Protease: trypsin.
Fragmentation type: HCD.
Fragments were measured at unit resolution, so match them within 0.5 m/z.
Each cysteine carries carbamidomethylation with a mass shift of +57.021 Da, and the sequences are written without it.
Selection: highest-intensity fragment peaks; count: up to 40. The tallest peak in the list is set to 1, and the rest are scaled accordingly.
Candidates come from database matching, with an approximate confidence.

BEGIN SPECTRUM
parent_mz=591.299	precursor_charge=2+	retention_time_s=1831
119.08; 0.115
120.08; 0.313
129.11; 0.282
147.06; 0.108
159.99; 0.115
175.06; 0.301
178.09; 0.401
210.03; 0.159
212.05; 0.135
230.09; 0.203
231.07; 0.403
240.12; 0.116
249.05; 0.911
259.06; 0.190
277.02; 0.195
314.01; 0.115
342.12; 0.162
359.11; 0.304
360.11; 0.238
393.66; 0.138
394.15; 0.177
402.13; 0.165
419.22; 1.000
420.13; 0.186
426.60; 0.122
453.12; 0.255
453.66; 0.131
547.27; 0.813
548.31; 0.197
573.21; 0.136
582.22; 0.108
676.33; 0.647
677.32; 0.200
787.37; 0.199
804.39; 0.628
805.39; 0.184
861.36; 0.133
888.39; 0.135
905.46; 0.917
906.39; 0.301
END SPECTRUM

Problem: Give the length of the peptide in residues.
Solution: 9 amino acid residues.

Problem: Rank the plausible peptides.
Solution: EFTQEKPFR
Confidence: near certain, 99%

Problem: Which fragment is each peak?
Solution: 120.08 [immonium F], 175.06 [y1], 249.05 [a2], 259.06 [b2-H2O], 277.02 [b2], 402.13 [y3-NH3], 419.22 [y3], 420.13 [y3 iso1], 453.12 [y7++], 547.27 [y4], 548.31 [y4 iso1], 582.22 [prec-H2O++], 676.33 [y5], 677.32 [y5 iso1], 787.37 [y6-NH3], 804.39 [y6], 805.39 [y6 iso1], 888.39 [y7-NH3], 905.46 [y7], 906.39 [y7 iso1]

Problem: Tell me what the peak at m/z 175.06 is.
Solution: m/z 175.06 is due to y1, that is, the last residue (R), charge 1+.